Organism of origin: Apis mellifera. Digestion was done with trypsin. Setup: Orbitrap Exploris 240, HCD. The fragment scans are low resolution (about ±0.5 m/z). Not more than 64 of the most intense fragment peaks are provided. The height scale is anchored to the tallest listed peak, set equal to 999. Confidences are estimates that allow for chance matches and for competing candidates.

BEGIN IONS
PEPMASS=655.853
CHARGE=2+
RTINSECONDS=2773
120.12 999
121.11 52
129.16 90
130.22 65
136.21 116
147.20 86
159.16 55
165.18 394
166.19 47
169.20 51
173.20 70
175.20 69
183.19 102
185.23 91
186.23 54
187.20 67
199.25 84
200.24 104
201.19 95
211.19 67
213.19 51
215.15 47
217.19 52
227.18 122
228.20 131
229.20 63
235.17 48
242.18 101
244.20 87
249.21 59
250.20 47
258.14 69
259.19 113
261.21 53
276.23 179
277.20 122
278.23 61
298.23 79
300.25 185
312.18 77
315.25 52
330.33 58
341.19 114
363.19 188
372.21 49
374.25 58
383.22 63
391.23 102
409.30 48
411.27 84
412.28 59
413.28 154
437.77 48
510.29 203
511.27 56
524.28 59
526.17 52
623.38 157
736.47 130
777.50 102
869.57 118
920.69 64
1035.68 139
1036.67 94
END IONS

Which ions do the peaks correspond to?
{"129.16": "y1-H2O", "147.20": "y1", "259.19": "b2-NH3 or y2-NH3", "276.23": "y2 or b2", "363.19": "a3 or y3", "374.25": "b3-NH3", "391.23": "b3", "510.29": "y4", "511.27": "y4+i", "623.38": "y5", "736.47": "y6", "920.69": "y8", "1035.68": "y9 or b9"}

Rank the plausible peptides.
{"FQDALLLFSEK": "99%"}

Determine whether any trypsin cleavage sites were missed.
None present.

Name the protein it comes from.
Heat shock protein 60A (409384, A0A7M7R753), residues 234 to 244.